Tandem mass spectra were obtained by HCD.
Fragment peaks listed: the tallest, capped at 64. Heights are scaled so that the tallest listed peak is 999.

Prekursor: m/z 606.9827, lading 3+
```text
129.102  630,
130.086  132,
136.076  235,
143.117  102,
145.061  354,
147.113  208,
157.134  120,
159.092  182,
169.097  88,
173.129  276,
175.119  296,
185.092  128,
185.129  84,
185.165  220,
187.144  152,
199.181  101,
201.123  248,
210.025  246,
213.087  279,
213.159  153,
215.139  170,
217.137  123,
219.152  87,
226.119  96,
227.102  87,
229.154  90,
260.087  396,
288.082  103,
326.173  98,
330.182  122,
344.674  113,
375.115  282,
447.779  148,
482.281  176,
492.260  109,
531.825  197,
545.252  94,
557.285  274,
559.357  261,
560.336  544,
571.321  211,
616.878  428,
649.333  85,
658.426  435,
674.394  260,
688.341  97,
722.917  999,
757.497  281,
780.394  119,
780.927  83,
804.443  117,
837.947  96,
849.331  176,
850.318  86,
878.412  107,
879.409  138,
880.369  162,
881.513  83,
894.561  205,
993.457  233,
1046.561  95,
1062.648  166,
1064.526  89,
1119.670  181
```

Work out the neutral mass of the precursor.
Using (m/z − 1.00728) × 3, the mass is 1817.926 Da.

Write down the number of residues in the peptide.
Peptide length = 18 residues.

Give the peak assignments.
145.061,b2
157.134,int. IA-CO
169.097,int. PA
173.129,int. VT-CO
175.119,y1
185.092,int. DP-CO
185.129,int. IA
185.165,int. VI-CO
201.123,int. VT
213.087,int. DP
213.159,int. VI
226.119,int. GPA
260.087,b3
288.082,int. GDD
326.173,int. PDL
375.115,b4
447.779,y8^2
531.825,y10^2
559.357,y5
560.336,y11^2
616.878,y12^2
658.426,y6
674.394,y13^2
722.917,y14^2
757.497,y7
837.947,y16^2
894.561,y8
1062.648,y10
1119.670,y11

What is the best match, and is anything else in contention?
SGDDPDLGPAHVVTVIAR
Reliability: 99%

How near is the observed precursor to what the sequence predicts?
The theoretical value, m/z 606.9830, yields a relative error of -0.5 ppm.

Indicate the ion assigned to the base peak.
Assignment for m/z 722.917: y14^2, i.e. the last 14 residues (PDLGPAHVVTVIAR), charge 2+.

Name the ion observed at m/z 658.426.
The peak at m/z 658.426 is the ion y6, which here means the last 6 residues (VTVIAR), charge 1+.